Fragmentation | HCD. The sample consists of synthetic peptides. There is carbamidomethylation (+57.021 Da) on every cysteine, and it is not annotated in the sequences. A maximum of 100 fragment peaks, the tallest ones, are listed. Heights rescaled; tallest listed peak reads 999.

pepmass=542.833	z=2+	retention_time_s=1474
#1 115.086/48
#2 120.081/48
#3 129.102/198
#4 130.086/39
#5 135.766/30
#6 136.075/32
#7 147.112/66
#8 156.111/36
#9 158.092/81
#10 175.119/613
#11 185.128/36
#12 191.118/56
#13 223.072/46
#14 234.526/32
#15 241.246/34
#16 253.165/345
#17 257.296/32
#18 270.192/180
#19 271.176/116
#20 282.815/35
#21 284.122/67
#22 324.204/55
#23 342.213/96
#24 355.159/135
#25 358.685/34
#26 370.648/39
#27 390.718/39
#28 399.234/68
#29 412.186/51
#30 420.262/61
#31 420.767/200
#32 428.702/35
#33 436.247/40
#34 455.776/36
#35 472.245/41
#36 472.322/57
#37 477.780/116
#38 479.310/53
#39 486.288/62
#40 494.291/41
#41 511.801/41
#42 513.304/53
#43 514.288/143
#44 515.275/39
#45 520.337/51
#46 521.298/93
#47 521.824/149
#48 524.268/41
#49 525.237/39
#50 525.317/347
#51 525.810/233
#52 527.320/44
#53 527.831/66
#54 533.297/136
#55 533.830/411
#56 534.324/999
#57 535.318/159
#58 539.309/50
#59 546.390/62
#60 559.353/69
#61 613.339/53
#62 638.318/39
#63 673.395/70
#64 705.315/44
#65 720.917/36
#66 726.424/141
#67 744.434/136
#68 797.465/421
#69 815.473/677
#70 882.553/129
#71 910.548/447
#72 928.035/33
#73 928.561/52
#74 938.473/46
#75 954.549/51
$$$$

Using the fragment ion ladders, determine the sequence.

Neutral precursor mass: 1083.651 Da, from m/z 542.833 at charge 2+.

Beginning at water plus a proton (19.018), read the y ions from the C-terminus:
y1 175.119: +156.101 = R
y(n) 472.322: +297.203 = a gap that this step does not resolve
y(n) 559.353: +87.031 = S
y(n) 673.395: +114.042 = N
y(n) 744.434: +71.039 = A
y(n) 815.473: +71.039 = A
Remaining mass between the last y ion and MH+: 269.19 = possibly L/I + R

b ladder, starting at 1.007 for a proton, read from the N-terminus:
b2 270.192: +269.185 = possibly L/I + R
b(n) 613.339: +343.147 = a gap that this step does not resolve
b(n) 726.424: +113.085 = L/I
b(n) 797.465: +71.041 = A
b(n) 910.548: +113.083 = L/I
From the end of the b ladder to the whole peptide (MH+, less water): 156.10 = R

What the steps support is [269.185]AANSLALR; they leave the rest open. Read L as L or I.

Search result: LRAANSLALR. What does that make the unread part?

The gap of 269.185 is LR, calculated 269.185.
Whole peptide: calculated 1083.651 Da, measured 1083.651.

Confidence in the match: 99%
Ions assigned:
mz,ion
534.324,precursor-NH3^2+
815.473,y8
175.119,y1
910.548,b9
797.465,b8
533.830,precursor-H2O^2+
253.165,b2-NH3
270.192,b2
726.424,b7
744.434,y7
882.553,a9
271.176,y2-NH3
477.780,y9-NH3^2+
342.213,y3-NH3
158.092,y1-NH3
673.395,y6
559.353,y5
399.234,b8^2+
486.288,y9^2+
472.322,y4
324.204,b3-NH3
613.339,b6
954.549,y9-NH3
390.718,b8-NH3^2+
455.776,b9^2+
185.128,internal LA